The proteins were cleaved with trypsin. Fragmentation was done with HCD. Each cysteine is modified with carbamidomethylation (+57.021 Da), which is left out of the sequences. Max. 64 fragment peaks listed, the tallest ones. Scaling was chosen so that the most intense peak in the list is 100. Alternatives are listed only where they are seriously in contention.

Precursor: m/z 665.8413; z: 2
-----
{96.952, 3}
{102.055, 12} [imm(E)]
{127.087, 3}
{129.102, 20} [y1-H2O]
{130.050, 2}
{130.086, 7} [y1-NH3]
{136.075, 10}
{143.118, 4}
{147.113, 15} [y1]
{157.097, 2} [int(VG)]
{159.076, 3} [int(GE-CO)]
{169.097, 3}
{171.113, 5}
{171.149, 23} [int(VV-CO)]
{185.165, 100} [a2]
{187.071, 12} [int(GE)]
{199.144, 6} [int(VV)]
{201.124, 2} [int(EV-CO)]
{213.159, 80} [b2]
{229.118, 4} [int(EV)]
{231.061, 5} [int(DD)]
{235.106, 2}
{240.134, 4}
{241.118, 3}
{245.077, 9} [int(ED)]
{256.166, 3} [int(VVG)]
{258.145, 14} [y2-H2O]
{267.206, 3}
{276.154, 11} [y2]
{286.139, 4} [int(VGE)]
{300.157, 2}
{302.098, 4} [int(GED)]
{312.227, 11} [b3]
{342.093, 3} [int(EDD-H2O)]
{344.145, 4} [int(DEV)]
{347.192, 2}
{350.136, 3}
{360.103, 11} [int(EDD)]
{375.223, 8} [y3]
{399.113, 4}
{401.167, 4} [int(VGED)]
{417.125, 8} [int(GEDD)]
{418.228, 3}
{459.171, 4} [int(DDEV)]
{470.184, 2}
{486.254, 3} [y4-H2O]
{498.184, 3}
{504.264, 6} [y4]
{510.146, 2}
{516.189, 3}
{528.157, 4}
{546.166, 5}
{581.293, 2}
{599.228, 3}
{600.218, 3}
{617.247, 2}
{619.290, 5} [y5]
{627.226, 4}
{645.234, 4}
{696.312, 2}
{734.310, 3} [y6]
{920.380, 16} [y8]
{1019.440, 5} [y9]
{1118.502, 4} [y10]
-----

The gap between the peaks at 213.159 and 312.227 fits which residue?
It works out to 99.068, which fits valine (V) (residue mass 99.068).

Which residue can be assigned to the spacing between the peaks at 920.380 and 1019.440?
The interval measures 99.060 and matches valine (V), residue mass 99.068.

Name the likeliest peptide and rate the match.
{"VIVVGEDDEVEK": "secure, 99%"}

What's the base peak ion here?
The signal at m/z 185.165 is annotated a2: the first 2 residues (VI), charge 1+, minus CO.

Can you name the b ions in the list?
b2 and b3.

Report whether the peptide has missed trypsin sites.
None.

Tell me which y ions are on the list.
y1, y2, y3, y4, y5, y6, y8, y9 and y10.